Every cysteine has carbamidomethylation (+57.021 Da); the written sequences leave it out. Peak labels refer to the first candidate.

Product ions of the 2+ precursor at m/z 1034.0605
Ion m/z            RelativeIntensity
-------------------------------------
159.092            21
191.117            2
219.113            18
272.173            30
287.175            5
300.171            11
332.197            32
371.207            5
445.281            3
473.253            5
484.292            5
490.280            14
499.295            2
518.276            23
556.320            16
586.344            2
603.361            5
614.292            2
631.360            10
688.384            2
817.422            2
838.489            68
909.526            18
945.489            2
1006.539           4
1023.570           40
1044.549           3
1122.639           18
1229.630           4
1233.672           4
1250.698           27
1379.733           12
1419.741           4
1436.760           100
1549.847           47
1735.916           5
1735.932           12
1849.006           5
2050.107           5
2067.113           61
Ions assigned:
272.173  y2 +PR
499.295  y4 +QV
556.320  y5 +G
838.489  y8 +PGK
909.526  y9 +A
1023.570  y10 +N
1122.639  y11 +V
1250.698  y12 +Q
1379.733  y13 +E
1436.760  y14 +G
1549.847  y15 +L
1735.916  y16 +W
1849.006  y17 +L
219.113  b2 +FA
332.197  b3 +L
518.276  b4 +W
631.360  b5 +L
688.384  b6 +G
817.422  b7 +E
945.489  b8 +Q
1044.549  b9 +V
1229.630  b11 +NA
1006.539  y10-NH3
1233.672  y12-NH3
1419.741  y14-NH3
191.117  a2
490.280  a4
603.361  a5
2067.113  precursor
300.171  internal LW
371.207  internal ALW
484.292  internal ALWL
159.092  immonium W
Proposed peptides:
* FALWLGEQVNAPGKGQVPR (0.99)
Modifications: none
Calculated monoisotopic mass: 2066.1061 Da
Error: +0.1 ppm
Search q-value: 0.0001
Protein: Zinc-ribbon domain-containing protein (NVIE_022590, A0A060HSS6)
Organism: Nitrososphaera viennensis
Neutral mass: 2066.106 Da
Order not shown by the fragments: F1-A2, P12-K14, Q16-V17, P18-R19

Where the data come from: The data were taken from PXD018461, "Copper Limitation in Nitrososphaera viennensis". Source species: Nitrososphaera viennensis EN76. Enzymatic digestion was performed using trypsin. Instrument: Q Exactive Plus. The software merged each recognised isotope cluster into one peak at charge 1.